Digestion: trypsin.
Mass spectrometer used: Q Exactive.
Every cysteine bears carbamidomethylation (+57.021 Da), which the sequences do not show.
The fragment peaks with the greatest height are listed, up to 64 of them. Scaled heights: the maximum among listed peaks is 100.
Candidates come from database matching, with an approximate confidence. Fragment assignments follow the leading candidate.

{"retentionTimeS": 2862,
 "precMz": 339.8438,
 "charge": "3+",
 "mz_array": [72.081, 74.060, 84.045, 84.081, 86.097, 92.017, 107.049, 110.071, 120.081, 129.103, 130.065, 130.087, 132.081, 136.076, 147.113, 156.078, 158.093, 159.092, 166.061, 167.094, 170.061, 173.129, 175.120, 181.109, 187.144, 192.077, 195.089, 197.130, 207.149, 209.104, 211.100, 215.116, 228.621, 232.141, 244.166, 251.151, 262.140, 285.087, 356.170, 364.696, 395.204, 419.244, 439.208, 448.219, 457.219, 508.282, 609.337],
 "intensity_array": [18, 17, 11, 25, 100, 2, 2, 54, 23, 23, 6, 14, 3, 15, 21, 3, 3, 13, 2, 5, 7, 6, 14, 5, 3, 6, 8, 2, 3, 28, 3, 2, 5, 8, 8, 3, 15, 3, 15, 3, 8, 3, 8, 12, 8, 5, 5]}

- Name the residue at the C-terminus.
  K (lysine).

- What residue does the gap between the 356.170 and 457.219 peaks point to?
  A gap of 101.049 fits threonine (T), residue mass 101.048.

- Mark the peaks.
  * 74.060 = y1++
* 84.081 = Imm-K-NH3
* 86.097 = Imm-L/I
* 110.071 = Imm-H
* 120.081 = Imm-F
* 129.103 = y1-H2O
* 130.087 = y1-NH3
* 147.113 = y1
* 159.092 = Imm-W
* 181.109 = a2
* 209.104 = b2
* 262.140 = y2
* 356.170 = b3
* 439.208 = b4-H2O
* 448.219 = y3
* 457.219 = b4

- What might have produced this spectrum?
  1. AHFTIWDK	secure, 99%

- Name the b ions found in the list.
  b2, b3 and b4.